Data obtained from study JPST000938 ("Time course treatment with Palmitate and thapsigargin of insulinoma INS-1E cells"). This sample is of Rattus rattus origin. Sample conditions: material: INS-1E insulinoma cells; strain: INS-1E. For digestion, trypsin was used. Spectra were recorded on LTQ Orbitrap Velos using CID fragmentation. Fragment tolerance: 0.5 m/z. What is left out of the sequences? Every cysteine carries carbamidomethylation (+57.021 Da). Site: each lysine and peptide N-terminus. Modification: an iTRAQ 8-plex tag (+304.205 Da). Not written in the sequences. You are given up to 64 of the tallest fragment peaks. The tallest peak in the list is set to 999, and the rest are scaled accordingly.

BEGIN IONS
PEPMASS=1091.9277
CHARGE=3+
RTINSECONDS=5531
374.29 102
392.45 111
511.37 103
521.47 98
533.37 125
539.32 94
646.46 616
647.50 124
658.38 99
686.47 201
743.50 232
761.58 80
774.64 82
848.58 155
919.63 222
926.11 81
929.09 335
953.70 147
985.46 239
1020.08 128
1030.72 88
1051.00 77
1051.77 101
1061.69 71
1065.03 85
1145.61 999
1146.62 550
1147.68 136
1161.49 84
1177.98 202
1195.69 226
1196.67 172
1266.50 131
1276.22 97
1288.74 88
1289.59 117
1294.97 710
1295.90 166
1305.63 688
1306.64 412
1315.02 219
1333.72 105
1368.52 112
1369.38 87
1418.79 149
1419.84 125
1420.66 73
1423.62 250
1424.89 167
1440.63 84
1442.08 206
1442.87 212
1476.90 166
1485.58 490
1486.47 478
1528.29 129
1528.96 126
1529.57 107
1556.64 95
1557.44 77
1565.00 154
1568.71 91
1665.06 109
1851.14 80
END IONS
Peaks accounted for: 1145.61 -> y11, 1294.97 -> y21²⁺, 1305.63 -> y12, 646.46 -> y6, 1146.62 -> y11+i, 1306.64 -> y12+i, 985.46 -> b12²⁺, 743.50 -> b4, 1195.69 -> b8, 919.63 -> y9, 1315.02 -> b18²⁺, 1442.08 -> y23²⁺, 686.47 -> b3, 1196.67 -> b8+i, 848.58 -> y8, 1418.79 -> y13, 953.70 -> b6, 1266.50 -> y20²⁺, 533.37 -> y5, 1419.84 -> y13+i, 647.50 -> y6+i, 1368.52 -> y22²⁺, 392.45 -> b1, 511.37 -> a2, 658.38 -> a3, 521.47 -> b2-H2O, 539.32 -> b2, 1065.03 -> b13²⁺, 1161.49 -> y18²⁺, 774.64 -> y18³⁺, 926.11 -> y14²⁺, 1851.14 -> y14, 761.58 -> y7
Peptide candidates:
#1 SFFGPLELVEKLCPEASDIATSVR | almost certain, 99%
Modified residues: only the fixed ones
Molecular formula: C133[13C]14H237N35[15N]2O44S
Precursor error: +1.1 ppm
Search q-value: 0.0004
Protein match: RUN and FYVE domain-containing protein 1 (Rufy1, F1LR42)